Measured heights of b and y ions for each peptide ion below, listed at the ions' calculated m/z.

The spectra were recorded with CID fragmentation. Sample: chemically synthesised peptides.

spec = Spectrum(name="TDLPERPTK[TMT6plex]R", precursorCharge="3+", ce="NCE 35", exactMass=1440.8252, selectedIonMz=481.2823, productMz=np.array([365.74,443.79,556.84,613.38,634.36]), intensity=np.array([67,83,100,33,33]), assignment=["y4++","y5++","y7++","y8++","b9++"])

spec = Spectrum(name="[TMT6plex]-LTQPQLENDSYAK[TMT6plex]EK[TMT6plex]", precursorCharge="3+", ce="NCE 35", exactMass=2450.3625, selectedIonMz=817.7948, productMz=np.array([343.25,376.28,431.79,444.30,505.32,572.36,592.36,649.87,706.89,771.41,797.47,827.96,862.58,891.99,910.56,933.61,940.51,974.03,1038.55,1039.60,1055.07,1153.64,1183.71,1268.67]), intensity=np.array([14,11,7,7,11,32,100,7,21,21,25,7,7,14,7,7,86,14,29,14,46,4,11,29]), assignment=["b1","y1","y3++","b2","y2","b3","y6++","y7++","y8++","y9++","b5","y10++","y3","y11++","b6","y4","y12++","b13++","b14++","b7","y14++","b8","y6","b9"])

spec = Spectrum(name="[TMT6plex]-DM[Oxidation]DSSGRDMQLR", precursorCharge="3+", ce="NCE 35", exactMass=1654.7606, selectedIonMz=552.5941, productMz=np.array([345.20,525.26,607.26,656.29,662.33,684.79,741.33]), intensity=np.array([3,100,18,6,3,3,6]), assignment=["b1","y9++","b3","y11++","y5","b10++","b11++"])

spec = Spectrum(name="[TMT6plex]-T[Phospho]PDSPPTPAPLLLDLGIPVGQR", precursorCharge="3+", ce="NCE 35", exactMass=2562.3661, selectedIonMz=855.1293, productMz=np.array([360.20,411.18,420.26,459.27,477.77,556.32,590.86,623.26,647.40,669.40,695.92,710.30,726.43,731.44,779.97,807.35,830.49,839.51,879.02,904.40,927.55,954.54,971.06,1005.45,1028.58,1067.62,1077.10,1102.50,1173.54,1180.70,1270.59,1383.68,1496.76]), intensity=np.array([7,4,1,2,4,100,2,7,3,28,6,18,37,6,3,7,9,13,3,1,3,9,5,22,2,6,5,9,14,3,2,2,2]), assignment=["y3","b1","y8++","y4","y9++","y5","y11++","b3","y12++","y6","y13++","b4","y7","y14++","y15++","b5","y16++","y8","y17++","b6","y18++","y9","y19++","b7","y20++","y10","y21++","b8","b9","y11","b10","b11","b12"])

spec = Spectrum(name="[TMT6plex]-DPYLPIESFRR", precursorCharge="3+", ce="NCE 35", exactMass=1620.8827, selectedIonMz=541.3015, productMz=np.array([175.12,283.16,345.20,347.69,442.25,452.75,478.29,509.30,565.32,605.31,639.35,694.36,718.40,724.39,807.45,904.50,928.53,1057.58]), intensity=np.array([5,10,26,2,5,18,2,6,5,25,100,5,35,26,2,5,2,3]), assignment=["y1","y4++","b1","y5++","b2","y7++","y3","y8++","y4","b3","y10++","y5","b4","b10++","y6","y7","b6","b7"])

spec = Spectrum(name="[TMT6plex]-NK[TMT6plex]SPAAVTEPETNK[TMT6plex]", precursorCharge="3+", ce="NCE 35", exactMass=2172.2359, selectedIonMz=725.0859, productMz=np.array([351.24,376.28,394.76,409.23,473.76,478.80,490.32,514.32,563.85,591.37,614.38,678.90,693.38,701.47,788.50,791.95,817.46,842.47,899.49,946.50,956.59,1027.63,1047.55,1126.70,1146.62,1217.66,1227.75,1356.79]), intensity=np.array([1,4,3,10,2,12,5,36,43,15,20,100,4,1,3,6,71,2,1,7,2,3,12,4,3,1,2,7]), assignment=["b2++","y1","b3++","y5++","y6++","b5++","y2","b6++","b7++","y3","b8++","b9++","y11++","b2","b3","b11++","y5","b12++","b13++","y6","b5","b6","y7","b7","y8","y9","b8","b9"])

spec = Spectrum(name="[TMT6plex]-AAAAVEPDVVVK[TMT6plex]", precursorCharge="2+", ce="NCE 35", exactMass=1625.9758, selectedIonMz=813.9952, productMz=np.array([301.21,372.24,376.28,443.28,475.34,514.32,574.41,613.39,673.48,742.43,788.51,839.48,885.56,954.51,1014.60,1053.58,1113.67,1152.65,1184.71,1251.71,1255.75,1326.78]), intensity=np.array([11,17,27,29,17,46,11,50,32,98,6,2,100,26,44,9,30,14,21,16,17,12]), assignment=["b1","b2","y1","b3","y2","b4","y3","b5","y4","b6","y5","b7","y6","b8","y7","b9","y8","b10","y9","b11","y10","y11"])

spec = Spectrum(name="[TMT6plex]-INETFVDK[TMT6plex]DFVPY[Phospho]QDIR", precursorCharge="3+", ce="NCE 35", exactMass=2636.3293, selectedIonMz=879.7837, productMz=np.array([288.20,343.25,387.66,403.23,457.30,485.72,531.29,559.26,586.34,616.77,687.39,703.41,760.92,774.32,795.40,834.46,852.91,871.37,883.99,902.45,932.52,933.52,970.44,975.98,1026.51,1048.55,1054.03,1091.03,1117.51,1118.06,1148.05,1175.57,1232.53,1405.81,1520.84,1667.90,1766.97]), intensity=np.array([25,18,1,2,25,1,3,2,12,3,8,8,83,5,46,60,65,49,25,3,3,8,12,3,7,35,3,2,23,16,7,100,18,1,3,2,15]), assignment=["y2","b1","y5++","y3","b2","y7++","y4","y8++","b3","y9++","b4","b8++","b9++","y5","y10++","b5","y11++","y6","b11++","y12++","b12++","b6","y7","y13++","y14++","b7","b13++","y15++","y8","b14++","y16++","b15++","y9","b8","b9","b10","b11"])

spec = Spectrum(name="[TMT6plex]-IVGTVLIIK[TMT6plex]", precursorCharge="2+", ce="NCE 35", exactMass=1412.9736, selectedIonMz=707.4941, productMz=np.array([343.25,358.27,376.28,407.80,442.32,458.33,489.36,499.34,536.37,600.39,602.44,715.53,812.54,814.60,915.64,925.63,972.67,1038.71,1071.73]), intensity=np.array([75,2,100,2,37,4,74,17,9,43,53,46,59,24,17,48,58,42,93]), assignment=["b1","y4++","y1","y5++","b2","y6++","y2","b3","y8++","b4","y3","y4","b6","y5","y6","b7","y7","b8","y8"])

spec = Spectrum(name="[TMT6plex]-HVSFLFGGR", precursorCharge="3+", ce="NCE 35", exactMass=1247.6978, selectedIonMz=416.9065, productMz=np.array([175.12,218.62,232.14,233.65,275.16,277.17,289.16,348.70,350.70,367.23,392.21,407.24,436.23,441.75,466.30,480.78,509.29,537.80,549.31,553.33,696.38,700.40,783.41,813.48]), intensity=np.array([5,8,2,10,8,34,43,11,38,17,6,55,100,6,19,18,5,2,31,15,19,28,4,9]), assignment=["y1","y4++","y2","b2++","y5++","b3++","y3","y6++","b4++","b1","y7++","b5++","y4","y8++","b2","b6++","b7++","b8++","y5","b3","y6","b4","y7","b5"])

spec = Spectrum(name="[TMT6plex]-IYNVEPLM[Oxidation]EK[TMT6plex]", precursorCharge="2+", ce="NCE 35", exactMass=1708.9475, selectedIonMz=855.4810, productMz=np.array([343.25,376.28,505.32,506.32,620.36,652.35,684.36,719.43,765.44,848.47,862.49,945.52,991.53,1058.61,1090.60,1204.64,1205.64,1334.69,1367.71]), intensity=np.array([48,44,21,39,62,14,2,92,3,100,64,5,56,21,20,29,23,26,58]), assignment=["b1","y1","y2","b2","b3","y3","y9++","b4","y4","b5","y5","b6","y6","b7","y7","y8","b8","b9","y9"])

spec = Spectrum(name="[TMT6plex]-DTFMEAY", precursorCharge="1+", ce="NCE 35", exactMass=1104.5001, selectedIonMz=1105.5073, productMz=np.array([345.20,446.24,593.31,724.35,853.40,924.43]), intensity=np.array([5,8,24,34,100,69]), assignment=["b1","b2","b3","b4","b5","b6"])

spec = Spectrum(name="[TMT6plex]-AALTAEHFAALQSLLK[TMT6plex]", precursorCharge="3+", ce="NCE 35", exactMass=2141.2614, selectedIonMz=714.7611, productMz=np.array([376.28,462.26,489.36,535.80,571.31,586.38,602.44,606.83,610.38,657.41,663.37,678.91,689.48,727.40,770.92,786.46,817.53,827.46,829.48,884.00,923.51,930.62,1001.66,1072.69,1212.66,1219.76,1325.74]), intensity=np.array([38,19,62,29,47,2,23,100,3,1,35,5,40,31,30,8,31,34,1,63,4,13,12,9,1,2,1]), assignment=["y1","b7++","y2","b8++","b9++","b4","y3","b10++","y9++","b5","b11++","y10++","y4","b12++","b13++","b6","y5","b14++","y13++","b15++","b7","y6","y7","y8","b10","y9","b11"])

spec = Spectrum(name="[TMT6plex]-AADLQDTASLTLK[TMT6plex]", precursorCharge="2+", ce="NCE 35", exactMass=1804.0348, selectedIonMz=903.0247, productMz=np.array([301.21,372.24,376.28,487.27,489.36,590.41,600.36,703.49,728.41,790.52,843.44,861.56,944.49,962.61,1015.53,1077.64,1102.56,1205.69,1215.64,1316.69,1318.78,1429.77,1433.80,1504.84]), intensity=np.array([10,9,28,88,19,30,18,14,26,30,100,19,17,85,18,26,13,19,12,13,68,6,11,9]), assignment=["b1","b2","y1","b3","y2","y3","b4","y4","b5","y5","b6","y6","b7","y7","b8","y8","b9","y9","b10","b11","y10","b12","y11","y12"])